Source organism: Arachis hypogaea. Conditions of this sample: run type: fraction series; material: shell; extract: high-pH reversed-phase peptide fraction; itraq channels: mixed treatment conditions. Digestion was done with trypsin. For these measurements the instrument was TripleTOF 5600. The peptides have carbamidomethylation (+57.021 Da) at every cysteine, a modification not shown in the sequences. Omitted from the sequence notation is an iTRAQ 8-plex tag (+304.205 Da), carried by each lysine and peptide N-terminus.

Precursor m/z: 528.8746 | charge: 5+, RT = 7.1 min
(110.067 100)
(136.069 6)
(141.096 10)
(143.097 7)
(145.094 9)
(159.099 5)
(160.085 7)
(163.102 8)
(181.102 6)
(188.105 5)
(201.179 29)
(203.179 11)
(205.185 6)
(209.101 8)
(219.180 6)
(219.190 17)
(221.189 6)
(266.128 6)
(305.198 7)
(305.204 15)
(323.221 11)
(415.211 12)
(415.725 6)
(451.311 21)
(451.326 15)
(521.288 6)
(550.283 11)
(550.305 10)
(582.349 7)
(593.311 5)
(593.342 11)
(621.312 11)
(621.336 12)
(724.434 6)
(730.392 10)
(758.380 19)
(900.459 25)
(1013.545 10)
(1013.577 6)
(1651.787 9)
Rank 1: MGGAHAALMHQQNQHAAMK
Confidence: confident
Modified residues: only the fixed ones | Explained intensity: 28% | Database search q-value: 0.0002
Annotated peaks:
- b6(2+), 415.211
- y1, 451.311
- b3, 550.305
- y2, 582.349
- b4, 621.336
- y4, 724.434
- a5, 730.392
- b5, 758.380
- b7, 900.459
- b8, 1013.545
- b13, 1651.787